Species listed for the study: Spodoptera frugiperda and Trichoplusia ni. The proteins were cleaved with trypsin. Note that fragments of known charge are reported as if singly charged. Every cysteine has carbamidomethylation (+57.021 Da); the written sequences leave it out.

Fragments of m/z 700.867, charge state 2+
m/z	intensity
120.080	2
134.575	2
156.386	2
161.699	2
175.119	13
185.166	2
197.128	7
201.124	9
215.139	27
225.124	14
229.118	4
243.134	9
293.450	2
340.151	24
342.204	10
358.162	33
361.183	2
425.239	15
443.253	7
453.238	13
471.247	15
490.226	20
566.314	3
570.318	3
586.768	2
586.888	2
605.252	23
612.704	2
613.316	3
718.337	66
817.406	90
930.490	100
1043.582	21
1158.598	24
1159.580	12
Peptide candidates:
* ELDILVLDEADR (confidence 99%)
Mods: none | Calculated monoisotopic mass: 1399.7195 Da | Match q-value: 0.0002 | Protein: ATP-dependent RNA helicase (LOC113494462, A0A7E5VK78) | Species: Trichoplusia ni
Ions assigned: 175.119 is y1; 361.183 is y3; 490.226 is y4; 605.252 is y5; 718.337 is y6; 817.406 is y7; 930.490 is y8; 1043.582 is y9; 1158.598 is y10; 243.134 is b2; 358.162 is b3; 471.247 is b4; 225.124 is b2-H2O; 340.151 is b3-H2O; 453.238 is b4-H2O; 566.314 is b5-H2O; 215.139 is a2; 443.253 is a4; 201.124 is internal LD-CO; 229.118 is internal LD; 342.204 is internal LDI